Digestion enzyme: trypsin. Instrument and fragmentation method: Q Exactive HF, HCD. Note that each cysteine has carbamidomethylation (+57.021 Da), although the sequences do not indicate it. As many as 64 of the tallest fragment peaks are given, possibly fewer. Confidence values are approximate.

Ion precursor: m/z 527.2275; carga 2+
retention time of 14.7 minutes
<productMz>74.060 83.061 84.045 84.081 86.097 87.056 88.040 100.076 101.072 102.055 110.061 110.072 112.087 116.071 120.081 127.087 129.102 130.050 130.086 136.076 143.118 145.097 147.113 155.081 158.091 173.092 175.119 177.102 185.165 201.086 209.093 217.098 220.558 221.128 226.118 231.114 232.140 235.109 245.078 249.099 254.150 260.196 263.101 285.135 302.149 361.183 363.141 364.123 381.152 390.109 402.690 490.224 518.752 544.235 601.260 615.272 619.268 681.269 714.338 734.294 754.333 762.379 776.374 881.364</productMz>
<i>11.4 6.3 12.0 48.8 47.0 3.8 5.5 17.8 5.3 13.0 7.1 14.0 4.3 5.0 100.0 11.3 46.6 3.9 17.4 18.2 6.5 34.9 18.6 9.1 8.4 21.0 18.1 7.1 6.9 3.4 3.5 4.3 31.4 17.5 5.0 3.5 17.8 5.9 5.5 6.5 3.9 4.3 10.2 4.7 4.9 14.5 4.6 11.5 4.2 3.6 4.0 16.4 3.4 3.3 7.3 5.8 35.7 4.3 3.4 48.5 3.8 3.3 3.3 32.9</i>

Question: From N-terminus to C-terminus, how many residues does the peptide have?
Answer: Residue count: 9.

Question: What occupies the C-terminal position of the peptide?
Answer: Arginine [R].

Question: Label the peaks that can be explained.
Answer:
175.12  y1 +R
232.14  y2 +G
361.18  y3 +E
490.22  y4 +E
619.27  y5 +E
734.29  y6 +D
881.36  y7 +F
173.09  b2 +AT
158.09  y1-NH3
601.26  y5-H2O
155.08  b2-H2O
302.15  b3-H2O
145.10  a2
235.11  FD-CO internal
245.08  DE internal
263.10  FD internal
74.06  imm T
84.05  imm E-H2O
88.04  imm D
102.06  imm E
112.09  imm R-NH3
120.08  imm F

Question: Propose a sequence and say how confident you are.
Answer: ATFDEEEGR
ID confidence: near certain
Next best: n/a